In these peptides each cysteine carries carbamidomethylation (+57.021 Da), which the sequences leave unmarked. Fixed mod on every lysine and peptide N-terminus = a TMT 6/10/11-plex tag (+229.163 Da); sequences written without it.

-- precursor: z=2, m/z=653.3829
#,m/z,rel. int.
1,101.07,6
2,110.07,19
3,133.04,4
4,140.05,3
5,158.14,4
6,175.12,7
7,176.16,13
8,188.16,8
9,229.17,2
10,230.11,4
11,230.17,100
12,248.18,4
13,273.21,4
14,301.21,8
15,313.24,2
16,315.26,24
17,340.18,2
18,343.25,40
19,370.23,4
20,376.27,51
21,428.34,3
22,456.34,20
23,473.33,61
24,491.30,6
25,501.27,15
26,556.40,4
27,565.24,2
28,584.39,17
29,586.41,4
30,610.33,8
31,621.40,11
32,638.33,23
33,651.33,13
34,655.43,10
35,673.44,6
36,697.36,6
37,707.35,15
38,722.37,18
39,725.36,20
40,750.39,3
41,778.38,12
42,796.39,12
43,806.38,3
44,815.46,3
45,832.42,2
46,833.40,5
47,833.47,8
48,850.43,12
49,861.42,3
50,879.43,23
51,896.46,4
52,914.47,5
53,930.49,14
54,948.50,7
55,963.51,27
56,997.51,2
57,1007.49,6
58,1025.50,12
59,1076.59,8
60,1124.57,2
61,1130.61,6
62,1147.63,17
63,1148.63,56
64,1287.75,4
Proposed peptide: ILQACDK
Certainty: high
Monoisotopic mass: 1304.7528 Da; Precursor error: -1.2 ppm; From protein: Coatomer subunit alpha (NEMVEDRAFT_v1g187173, A7S9A4); Stretches of unproven order: none
Annotated peaks:
mz,ion
101.07,immonium Q
133.04,immonium C(cam)
230.17,cleaved tag
315.26,a1
343.25,b1
376.27,y1
428.34,a2
456.34,b2
491.30,y2
556.40,a3
584.39,b3
651.33,y3
655.43,b4
722.37,y4
815.46,b5
832.42,y5-H2O
833.40,y5-NH3
850.43,y5
930.49,b6
963.51,y6

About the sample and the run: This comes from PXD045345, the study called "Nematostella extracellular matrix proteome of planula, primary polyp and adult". Species: Nematostella vectensis. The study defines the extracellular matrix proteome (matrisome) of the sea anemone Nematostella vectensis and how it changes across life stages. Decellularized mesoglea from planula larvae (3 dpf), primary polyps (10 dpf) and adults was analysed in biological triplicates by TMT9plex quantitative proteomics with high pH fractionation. Recorded for this sample: material: decellularized mesoglea (extracellular matrix). The digesting enzyme was trypsin. Acquisition instrument: Q Exactive.